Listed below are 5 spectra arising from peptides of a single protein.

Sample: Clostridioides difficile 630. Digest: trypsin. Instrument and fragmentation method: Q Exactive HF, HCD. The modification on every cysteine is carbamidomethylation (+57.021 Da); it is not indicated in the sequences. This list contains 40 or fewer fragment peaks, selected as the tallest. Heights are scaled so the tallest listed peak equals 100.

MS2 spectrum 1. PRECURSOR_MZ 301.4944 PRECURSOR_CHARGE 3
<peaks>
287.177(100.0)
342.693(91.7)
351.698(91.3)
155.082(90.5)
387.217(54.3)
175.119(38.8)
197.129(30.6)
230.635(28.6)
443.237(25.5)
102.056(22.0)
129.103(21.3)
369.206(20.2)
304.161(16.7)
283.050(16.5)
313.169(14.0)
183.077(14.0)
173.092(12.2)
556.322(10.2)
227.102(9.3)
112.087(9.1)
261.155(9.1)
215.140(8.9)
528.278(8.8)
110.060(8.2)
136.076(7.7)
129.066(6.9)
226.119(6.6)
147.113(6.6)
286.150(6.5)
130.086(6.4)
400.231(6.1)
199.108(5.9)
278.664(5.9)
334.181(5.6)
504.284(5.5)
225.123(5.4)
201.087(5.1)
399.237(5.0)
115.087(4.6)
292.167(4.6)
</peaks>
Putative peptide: EAEIRER (prob. 0.99)
Peak annotations:
175.119: y1 +R
304.161: y2 +E
230.635: y3++ +R
287.177: y4++ +I
351.698: y5++ +E
387.217: y6++ +A
201.087: b2 +EA
286.150: y2-H2O
443.237: y3-NH3
556.322: y4-NH3
278.664: y4-NH3++
342.693: y5-H2O++
183.077: b2-H2O
102.056: a1
173.092: a2
399.237: internal EIR
528.278: internal EIRE
112.087: imm. R-NH3

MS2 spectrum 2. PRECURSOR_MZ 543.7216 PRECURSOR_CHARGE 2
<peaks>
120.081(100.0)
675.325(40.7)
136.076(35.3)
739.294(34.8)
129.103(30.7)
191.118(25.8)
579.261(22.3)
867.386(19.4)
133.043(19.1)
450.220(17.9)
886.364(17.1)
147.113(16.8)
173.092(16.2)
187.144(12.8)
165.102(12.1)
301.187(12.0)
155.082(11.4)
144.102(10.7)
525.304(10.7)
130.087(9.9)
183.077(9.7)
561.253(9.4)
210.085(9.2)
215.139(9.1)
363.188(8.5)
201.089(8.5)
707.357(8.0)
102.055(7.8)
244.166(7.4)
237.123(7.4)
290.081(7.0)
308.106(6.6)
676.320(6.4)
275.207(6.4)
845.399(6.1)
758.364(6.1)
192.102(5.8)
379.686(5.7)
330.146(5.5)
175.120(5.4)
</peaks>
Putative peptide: EAFCESSEK (prob. 0.99)
Peak annotations:
147.113: y1 +K
363.188: y3 +SE
450.220: y4 +S
579.261: y5 +E
739.294: y6 +C
886.364: y7 +F
201.089: b2 +EA
129.103: y1-H2O
130.087: y1-NH3
561.253: y5-H2O
183.077: b2-H2O
330.146: b3-H2O
102.055: a1
173.092: a2
290.081: internal CE
308.106: internal FC
120.081: imm. F
133.043: imm. C(cam)

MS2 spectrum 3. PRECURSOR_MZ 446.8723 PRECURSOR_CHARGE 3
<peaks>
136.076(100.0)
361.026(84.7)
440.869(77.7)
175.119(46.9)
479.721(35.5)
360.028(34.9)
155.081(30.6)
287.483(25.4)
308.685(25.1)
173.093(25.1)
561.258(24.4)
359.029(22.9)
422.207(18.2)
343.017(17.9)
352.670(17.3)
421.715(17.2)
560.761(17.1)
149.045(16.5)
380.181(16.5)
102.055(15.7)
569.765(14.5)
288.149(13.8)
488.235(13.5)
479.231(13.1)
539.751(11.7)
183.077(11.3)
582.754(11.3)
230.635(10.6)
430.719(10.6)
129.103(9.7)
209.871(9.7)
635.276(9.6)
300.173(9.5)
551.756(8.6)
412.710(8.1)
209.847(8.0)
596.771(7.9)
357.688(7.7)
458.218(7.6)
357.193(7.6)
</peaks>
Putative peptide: EAYDEDRERR (prob. 0.99)
Peak annotations:
175.119: y1 +R
230.635: y3++ +ER
308.685: y4++ +R
430.719: y6++ +ED
488.235: y7++ +D
569.765: y8++ +Y
380.181: y8+++
582.754: b9++
300.173: y4-NH3++
357.193: y5-H2O++
357.688: y5-NH3++
421.715: y6-H2O++
422.207: y6-NH3++
479.231: y7-H2O++
479.721: y7-NH3++
560.761: y8-H2O++
561.258: y8-NH3++
596.771: y9-NH3++
183.077: b2-H2O
102.055: a1
173.093: a2
440.869: prec-H2O+++
136.076: imm. Y

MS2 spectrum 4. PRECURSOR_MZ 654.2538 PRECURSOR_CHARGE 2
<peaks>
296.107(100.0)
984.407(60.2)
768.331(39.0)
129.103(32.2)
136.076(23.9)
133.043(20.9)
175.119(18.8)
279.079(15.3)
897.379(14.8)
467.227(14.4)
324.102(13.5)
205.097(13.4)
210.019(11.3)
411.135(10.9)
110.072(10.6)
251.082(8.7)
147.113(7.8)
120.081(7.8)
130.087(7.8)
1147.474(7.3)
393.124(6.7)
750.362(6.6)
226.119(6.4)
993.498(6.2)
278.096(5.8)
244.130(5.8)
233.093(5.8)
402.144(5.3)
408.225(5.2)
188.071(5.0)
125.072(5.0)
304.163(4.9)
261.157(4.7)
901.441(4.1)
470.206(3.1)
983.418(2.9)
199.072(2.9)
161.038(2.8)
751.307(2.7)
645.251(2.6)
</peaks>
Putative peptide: CYSEDWYER (prob. 0.99)
Peak annotations:
175.119: y1 +R
304.163: y2 +E
467.227: y3 +Y
768.331: y5 +DW
897.379: y6 +E
984.407: y7 +S
1147.474: y8 +Y
324.102: b2 +CY
411.135: b3 +S
751.307: y5-NH3
393.124: b3-H2O
133.043: a1
296.107: a2
645.251: prec-H2O++
136.076: imm. Y

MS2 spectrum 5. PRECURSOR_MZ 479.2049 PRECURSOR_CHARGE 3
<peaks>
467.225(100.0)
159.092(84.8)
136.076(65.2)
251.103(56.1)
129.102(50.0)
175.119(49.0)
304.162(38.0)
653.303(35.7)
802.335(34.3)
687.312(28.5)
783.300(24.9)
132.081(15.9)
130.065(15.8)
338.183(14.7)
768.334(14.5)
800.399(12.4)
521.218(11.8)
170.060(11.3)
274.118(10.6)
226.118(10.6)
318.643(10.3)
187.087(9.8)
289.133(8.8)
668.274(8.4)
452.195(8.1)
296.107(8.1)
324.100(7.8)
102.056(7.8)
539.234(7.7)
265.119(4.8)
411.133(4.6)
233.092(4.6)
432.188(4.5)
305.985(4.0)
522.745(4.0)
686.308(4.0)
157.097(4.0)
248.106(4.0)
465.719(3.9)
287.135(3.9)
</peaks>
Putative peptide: KCYSEDWYER (prob. 0.99)
Peak annotations:
175.119: y1 +R
304.162: y2 +E
467.225: y3 +Y
653.303: y4 +W
768.334: y5 +D
289.133: b2 +KC
452.195: b3 +Y
539.234: b4 +S
668.274: b5 +E
783.300: b6 +D
287.135: y2-NH3
318.643: y4-NH3++
521.218: b4-H2O
233.092: internal YS-H2O
251.103: internal YS
296.107: internal CY-CO
324.100: internal CY
411.133: internal CYS
102.056: imm. E
136.076: imm. Y
159.092: imm. W

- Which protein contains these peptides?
  Uncharacterized protein (CD630_15810, Q186D6).

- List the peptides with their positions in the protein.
  KCYSEDWYER (5-14), CYSEDWYER (6-14), EAYDEDRERR (32-41), EAEIRER (64-70), EAFCESSEK (74-82).

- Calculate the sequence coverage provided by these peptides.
  The covered part amounts to 36 of 160 residues (22%).